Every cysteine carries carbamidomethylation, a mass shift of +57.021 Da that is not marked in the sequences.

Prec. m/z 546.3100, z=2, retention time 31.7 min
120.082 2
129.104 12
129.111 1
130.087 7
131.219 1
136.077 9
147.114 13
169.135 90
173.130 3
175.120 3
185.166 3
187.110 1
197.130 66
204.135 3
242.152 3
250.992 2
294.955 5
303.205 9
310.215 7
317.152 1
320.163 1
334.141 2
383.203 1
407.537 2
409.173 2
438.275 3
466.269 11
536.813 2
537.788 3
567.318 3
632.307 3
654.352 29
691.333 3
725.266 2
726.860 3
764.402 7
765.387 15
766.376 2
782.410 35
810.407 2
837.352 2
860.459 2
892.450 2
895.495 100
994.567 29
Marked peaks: y1 = 147.114 | y3 = 303.205 | y4 = 466.269 | y5 = 567.318 | y6 = 654.352 | y7 = 782.410 | y8 = 895.495 | y9 = 994.567 | b2 = 197.130 | b3 = 310.215 | b4 = 438.275 | y1-18 = 129.104 | y1-17 = 130.087 | y7-18 = 764.402 | y7-17 = 765.387 | a2 = 169.135 | int(IQ) = 242.152 | int(YGV) = 320.163 | int(STYG) = 409.173 | imm Y = 136.077
Best candidate: PVIQSTYGVK [strong, 90%]
Formula: C50H82N12O15; Bond coverage: 8 of 9; Organism: Homo sapiens; Observed mass: 1090.605 Da

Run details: Origin (species): Homo sapiens. For these spectra the fragmentation method was HCD.